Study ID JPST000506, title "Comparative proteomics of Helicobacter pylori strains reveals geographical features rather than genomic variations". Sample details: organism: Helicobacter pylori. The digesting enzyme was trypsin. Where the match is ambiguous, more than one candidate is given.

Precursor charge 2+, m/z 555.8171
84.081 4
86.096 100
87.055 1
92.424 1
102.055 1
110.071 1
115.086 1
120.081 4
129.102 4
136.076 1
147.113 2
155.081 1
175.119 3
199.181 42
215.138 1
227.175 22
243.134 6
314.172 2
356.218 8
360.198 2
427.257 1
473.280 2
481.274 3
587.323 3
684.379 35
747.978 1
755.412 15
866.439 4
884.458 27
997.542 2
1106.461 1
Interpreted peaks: 175.119 y1+; 360.198 y3+; 473.280 y4+; 587.323 y5+; 684.379 y6+; 755.412 y7+; 884.458 y8+; 997.542 y9+; 227.175 b2+; 356.218 b3+; 427.257 b4+; 199.181 a2+; 215.138 internal LE-CO; 243.134 internal LE; 314.172 internal LEA; 86.096 imm(L/I); 87.055 imm(N); 102.055 imm(E)
Interpretation: ILEAPNLNAR
Chance of being right: 0.99
Modifications: none; Theoretical neutral mass: 1109.6193 Da; Mass error: +0.3 ppm; Backbone bonds with an ion: 8 of 9; Protein match: DNA repair protein RadA (radA, P56148); Position in protein: 400-409; Observed mass: 1109.620 Da; Residues the ladder does not order: N8-A9